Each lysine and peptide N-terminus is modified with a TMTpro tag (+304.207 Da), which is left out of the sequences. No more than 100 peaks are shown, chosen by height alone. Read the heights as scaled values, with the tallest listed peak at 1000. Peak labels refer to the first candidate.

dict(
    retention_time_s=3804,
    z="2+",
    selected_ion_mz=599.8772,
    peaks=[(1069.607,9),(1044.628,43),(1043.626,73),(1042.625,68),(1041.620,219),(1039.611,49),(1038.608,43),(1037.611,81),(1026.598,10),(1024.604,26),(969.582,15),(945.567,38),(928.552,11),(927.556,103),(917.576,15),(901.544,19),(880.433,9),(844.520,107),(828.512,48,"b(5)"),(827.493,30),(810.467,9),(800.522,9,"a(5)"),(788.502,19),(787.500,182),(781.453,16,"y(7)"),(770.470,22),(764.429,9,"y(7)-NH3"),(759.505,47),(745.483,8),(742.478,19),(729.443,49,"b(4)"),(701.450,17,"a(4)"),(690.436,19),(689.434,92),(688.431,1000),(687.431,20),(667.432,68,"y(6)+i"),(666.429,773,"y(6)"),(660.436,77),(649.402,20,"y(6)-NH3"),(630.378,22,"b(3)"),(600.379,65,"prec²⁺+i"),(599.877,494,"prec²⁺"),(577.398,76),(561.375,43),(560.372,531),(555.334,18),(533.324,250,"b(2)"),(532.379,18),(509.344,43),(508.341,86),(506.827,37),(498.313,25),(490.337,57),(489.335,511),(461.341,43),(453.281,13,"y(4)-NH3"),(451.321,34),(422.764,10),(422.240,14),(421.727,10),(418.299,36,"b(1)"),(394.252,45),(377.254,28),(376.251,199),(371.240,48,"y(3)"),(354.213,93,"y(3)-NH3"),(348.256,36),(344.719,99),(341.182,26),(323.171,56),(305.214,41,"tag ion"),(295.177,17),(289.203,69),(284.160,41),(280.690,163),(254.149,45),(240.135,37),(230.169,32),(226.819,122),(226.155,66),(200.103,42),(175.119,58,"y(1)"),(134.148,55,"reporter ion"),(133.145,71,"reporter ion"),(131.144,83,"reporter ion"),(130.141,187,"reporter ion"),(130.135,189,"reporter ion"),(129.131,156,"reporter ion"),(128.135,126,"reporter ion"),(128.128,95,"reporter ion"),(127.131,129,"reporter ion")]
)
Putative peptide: LDPVVPVR 99%
Elemental formula: C49[13C]7H96N12[15N]2O14
Monoisotopic mass: 1197.7406 Da
Precursor error: -0.6 ppm
Explained intensity: 38%
Protein: Dipeptidyl aminopeptidase/acylaminoacyl-peptidase (Bd3709, Q6MH49)
Species: Bdellovibrio bacteriovorus
Order not fixed by the main ion series: P6-V7

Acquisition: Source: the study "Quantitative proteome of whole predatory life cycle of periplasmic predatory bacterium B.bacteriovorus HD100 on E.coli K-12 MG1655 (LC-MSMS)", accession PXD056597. In terms of species, the sample is from Bdellovibrio bacteriovorus HD100. Recorded for this sample: strain: HD100 and K-12 MG1655; material: cell pellet; genotype: wild type; medium: Ca/HEPES buffer. The digesting enzyme was trypsin. Spectra from Orbitrap Fusion Lumos.